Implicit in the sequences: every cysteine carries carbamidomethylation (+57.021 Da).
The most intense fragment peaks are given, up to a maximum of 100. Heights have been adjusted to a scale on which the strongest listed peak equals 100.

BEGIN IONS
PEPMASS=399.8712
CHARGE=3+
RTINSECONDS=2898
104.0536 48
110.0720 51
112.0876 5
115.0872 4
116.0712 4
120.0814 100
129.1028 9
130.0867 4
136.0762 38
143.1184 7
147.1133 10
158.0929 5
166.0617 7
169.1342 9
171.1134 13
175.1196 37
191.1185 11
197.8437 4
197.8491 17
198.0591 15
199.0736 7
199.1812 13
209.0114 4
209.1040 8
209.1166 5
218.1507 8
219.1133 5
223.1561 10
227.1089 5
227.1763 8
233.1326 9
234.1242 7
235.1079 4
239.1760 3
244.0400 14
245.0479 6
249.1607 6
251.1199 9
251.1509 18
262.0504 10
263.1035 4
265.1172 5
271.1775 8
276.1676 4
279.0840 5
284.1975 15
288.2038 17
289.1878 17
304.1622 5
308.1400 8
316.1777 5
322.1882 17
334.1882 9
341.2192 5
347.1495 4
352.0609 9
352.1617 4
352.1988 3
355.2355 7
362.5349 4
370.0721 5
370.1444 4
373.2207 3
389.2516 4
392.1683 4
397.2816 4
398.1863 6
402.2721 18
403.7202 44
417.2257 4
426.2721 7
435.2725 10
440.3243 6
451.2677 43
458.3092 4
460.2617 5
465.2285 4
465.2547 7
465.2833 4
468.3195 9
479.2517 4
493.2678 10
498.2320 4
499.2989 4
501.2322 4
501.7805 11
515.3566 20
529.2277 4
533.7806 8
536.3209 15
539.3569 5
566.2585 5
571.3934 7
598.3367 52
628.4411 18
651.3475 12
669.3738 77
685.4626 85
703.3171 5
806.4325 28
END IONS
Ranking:
* MM(ox)LHAFYLR (0.80)
* M(ox)MLHAFYLR (0.15)
Localization is not certain.
From protein: RNA pseudouridylate synthase domain-containing protein 1 (RPUSD1, Q9UJJ7); Position in protein: 206-214; Protein's organism: Homo sapiens
Peak identities under the best match: 104.0536 (imm(M)), 110.0720 (imm(H)), 112.0876 (imm(R-NH3)), 120.0814 (imm(F)), 136.0762 (imm(Y)), 158.0929 (y1-NH3), 175.1196 (y1), 191.1185 (internal AF-CO), 209.1040 (internal HA), 219.1133 (internal AF), 223.1561 (internal LH-CO), 251.1509 (internal LH), 265.1172 (b4 2+), 271.1775 (y2-NH3), 279.0840 (b2), 288.2038 (y2), 322.1882 (internal LHA), 392.1683 (b3), 398.1863 (internal M(ox)LH), 403.7202 (y6 2+), 451.2677 (y3), 460.2617 (y7 2+), 465.2285 (b4-CH4SO), 501.2322 (a4), 501.7805 (y8-CH4SO 2+), 529.2277 (b4), 533.7806 (y8 2+), 598.3367 (y4), 669.3738 (y5), 806.4325 (y6)

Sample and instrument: Organism(s): Homo sapiens. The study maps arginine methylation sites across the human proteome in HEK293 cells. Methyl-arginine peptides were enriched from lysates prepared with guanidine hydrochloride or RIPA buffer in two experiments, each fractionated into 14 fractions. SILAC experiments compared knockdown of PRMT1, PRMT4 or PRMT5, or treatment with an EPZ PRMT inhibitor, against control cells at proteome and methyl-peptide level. Recorded for this sample: strain: HEK293; material: cells; fraction: 13. Proteins were subjected to digestion with trypsin. Precursor fragmentation: HCD.